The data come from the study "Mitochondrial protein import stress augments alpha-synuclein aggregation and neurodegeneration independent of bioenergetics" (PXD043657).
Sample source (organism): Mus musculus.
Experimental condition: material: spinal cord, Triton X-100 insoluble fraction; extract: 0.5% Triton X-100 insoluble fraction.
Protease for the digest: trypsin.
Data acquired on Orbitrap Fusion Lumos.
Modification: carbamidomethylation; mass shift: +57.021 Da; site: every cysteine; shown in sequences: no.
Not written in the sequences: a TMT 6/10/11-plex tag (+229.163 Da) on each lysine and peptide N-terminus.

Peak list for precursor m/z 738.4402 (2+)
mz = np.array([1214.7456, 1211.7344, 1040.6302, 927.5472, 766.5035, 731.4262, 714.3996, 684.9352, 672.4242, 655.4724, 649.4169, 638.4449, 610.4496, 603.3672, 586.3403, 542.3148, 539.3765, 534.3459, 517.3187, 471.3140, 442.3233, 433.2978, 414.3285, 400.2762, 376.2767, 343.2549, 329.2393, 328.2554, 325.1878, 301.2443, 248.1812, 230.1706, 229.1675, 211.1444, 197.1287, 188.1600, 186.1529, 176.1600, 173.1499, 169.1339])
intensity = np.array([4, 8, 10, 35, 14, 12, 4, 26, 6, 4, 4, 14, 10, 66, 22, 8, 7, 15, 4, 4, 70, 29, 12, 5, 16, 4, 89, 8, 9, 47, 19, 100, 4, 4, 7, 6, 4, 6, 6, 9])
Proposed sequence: ATGMTLPAQK (prob. 0.60)
Peak identities: 230.1706: cleaved tag; 376.2767: y(1); 672.4242: y(4)